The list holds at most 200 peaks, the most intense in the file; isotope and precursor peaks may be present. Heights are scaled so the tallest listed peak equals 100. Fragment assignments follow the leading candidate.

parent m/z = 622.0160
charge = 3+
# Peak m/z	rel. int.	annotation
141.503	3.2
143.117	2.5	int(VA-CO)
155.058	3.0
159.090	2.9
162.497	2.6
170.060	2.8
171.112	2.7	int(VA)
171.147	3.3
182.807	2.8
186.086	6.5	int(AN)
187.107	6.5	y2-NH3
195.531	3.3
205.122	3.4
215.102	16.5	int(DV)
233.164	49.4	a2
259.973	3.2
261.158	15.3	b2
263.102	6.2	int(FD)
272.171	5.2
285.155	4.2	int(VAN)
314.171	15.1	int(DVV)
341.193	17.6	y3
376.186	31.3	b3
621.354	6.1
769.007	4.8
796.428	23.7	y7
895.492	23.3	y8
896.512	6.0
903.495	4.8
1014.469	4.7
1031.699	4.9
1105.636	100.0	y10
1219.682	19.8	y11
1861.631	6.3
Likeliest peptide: LFDVVANPLVNDLIHGK
Posterior probability: 90%
Formula: C86H138N22O24 | Theoretical neutral mass: 1863.0254 Da | Precursor mass error: +0.4 ppm | Bonds covered: 7 of 16 | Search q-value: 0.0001 | From protein: Kinesin-like protein KIF23 (KIF23, Q02241) | Residues: 88-104 | Organism: Homo sapiens | Measured neutral mass: 1863.026 Da | Termini: one end was not made by the enzyme | Stretches of unproven order: L1-F2, V4-A6, P8-L9, N11-I14, H15-K17

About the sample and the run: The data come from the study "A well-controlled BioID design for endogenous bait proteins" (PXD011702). Sampled organism(s): Homo sapiens. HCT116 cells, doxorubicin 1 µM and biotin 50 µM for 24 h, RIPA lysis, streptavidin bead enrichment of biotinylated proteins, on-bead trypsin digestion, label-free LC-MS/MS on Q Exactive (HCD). Sample details: strain: HCT116; material: cells; treatment: doxorubicin and biotin; dose: doxorubicin 1 µM; biotin 50 µM; time: 24 h; medium: McCoy's 5A with dialyzed FBS; extract: streptavidin enrichment of biotinylated proteins. Proteolytic enzyme: trypsin. The instrument in this experiment was Q Exactive. The peak lists were processed by MaxQuant, which moves fragments of known charge to their 1+ m/z.